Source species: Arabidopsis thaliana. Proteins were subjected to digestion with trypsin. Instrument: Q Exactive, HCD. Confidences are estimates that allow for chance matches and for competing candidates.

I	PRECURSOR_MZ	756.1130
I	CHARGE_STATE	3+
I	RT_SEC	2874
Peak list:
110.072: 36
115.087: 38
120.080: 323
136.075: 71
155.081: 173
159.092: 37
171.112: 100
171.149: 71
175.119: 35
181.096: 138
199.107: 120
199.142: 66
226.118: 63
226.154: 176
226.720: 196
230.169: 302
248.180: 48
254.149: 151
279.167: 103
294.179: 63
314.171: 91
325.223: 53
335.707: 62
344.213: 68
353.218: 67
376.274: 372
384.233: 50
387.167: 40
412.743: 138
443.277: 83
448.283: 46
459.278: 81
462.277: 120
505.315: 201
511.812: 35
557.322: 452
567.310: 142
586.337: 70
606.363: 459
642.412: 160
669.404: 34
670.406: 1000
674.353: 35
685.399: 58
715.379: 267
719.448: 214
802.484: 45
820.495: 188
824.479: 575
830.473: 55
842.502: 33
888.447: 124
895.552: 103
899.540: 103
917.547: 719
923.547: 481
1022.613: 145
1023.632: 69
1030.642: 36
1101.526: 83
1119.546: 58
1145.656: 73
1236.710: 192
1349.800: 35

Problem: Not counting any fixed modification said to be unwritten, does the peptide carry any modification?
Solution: Yes. To report: a TMT 6/10/11-plex tag on the N-terminus and a TMT 6/10/11-plex tag on K17.

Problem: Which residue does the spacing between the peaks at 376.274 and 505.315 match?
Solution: The gap is 129.041, which matches glutamate (E), residue mass 129.043.

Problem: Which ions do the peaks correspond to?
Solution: y1 = 376.27 | y2 = 505.32 | y3 = 606.36 | y4 = 719.45 | y5 = 820.50 | y6 = 917.55 | y6²⁺ = 459.28 | y8 = 1145.66 | b1 = 344.21 | b2 = 443.28 | b3 = 557.32 | b4 = 670.41 | b6 = 824.48 | b7 = 923.55 | b8 = 1022.61 | b10 = 1236.71 | b11 = 1349.80 | y5-H2O = 802.48 | y6-H2O = 899.54 | a4 = 642.41 | a7 = 895.55 | int PG = 155.08 | int PT-CO = 171.11 | int VV-CO = 171.15 | int PT-H2O = 181.10 | int PT = 199.11 | int VV = 199.14 | int PGV = 254.15 | int VVD = 314.17 | int PGVV = 353.22 | int PGVVVD = 567.31 | tag ion = 230.17 | b8 13C = 1023.63

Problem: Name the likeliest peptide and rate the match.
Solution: (tmt)-NVNLPGVVVDLPTLTEK(tmt) (confidence 99%)